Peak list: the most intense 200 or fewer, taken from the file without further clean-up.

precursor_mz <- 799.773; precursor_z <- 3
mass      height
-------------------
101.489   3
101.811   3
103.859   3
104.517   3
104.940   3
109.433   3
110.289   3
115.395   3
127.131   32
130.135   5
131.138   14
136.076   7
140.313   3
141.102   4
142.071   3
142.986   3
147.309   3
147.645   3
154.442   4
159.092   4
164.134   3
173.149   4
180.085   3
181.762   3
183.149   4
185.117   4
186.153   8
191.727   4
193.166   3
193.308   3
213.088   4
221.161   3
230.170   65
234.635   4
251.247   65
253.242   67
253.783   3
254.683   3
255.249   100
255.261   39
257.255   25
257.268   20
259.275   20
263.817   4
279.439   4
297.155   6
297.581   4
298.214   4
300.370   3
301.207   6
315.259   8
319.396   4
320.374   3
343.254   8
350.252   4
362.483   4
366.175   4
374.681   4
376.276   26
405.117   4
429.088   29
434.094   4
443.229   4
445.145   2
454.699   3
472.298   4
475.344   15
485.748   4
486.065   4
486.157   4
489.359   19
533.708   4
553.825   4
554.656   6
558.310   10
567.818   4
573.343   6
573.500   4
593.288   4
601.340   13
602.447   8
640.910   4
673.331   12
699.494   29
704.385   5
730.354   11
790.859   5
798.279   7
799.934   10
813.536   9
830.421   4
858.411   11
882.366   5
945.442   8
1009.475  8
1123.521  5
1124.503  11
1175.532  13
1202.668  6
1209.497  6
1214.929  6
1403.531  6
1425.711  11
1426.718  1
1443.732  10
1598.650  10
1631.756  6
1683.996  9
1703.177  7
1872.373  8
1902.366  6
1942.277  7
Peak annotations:
* 127.13 = reporter ion
* 130.14 = reporter ion
* 131.14 = reporter ion
* 230.17 = intact tag
* 301.21 = b1
* 350.25 = y4^2+
* 376.28 = y1
* 489.36 = y2
* 558.31 = b3
* 602.45 = y3
* 673.33 = b4
* 699.49 = y4
* 730.35 = b5
* 813.54 = y5
* 830.42 = a6
* 858.41 = b6
* 945.44 = b7
* 1175.53 = b9
Sequence: (+229.16)-AQEDGQSTELPAQNPILK(+229.16)
ID confidence: very strong
Mods: a TMT 6/10/11-plex tag on the N-terminus and a TMT 6/10/11-plex tag on K18
Molecular formula: C98[13C]8H175N25[15N]2O35
Calculated mass: 2396.2953 Da
Matched intensity: 27%
Cleavages seen: 12 of 17
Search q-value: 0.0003
Measured neutral mass: 2396.297 Da
Order not shown by the fragments: Q2-E3, T8-E9, L10-Q13

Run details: The biological source of the sample is Cyprinodon variegatus. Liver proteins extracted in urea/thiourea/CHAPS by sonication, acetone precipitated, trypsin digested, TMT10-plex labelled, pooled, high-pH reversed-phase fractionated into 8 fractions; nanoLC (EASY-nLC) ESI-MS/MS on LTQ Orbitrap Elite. Protein digestion was performed with trypsin. Mass spectrometer used: LTQ Orbitrap Elite.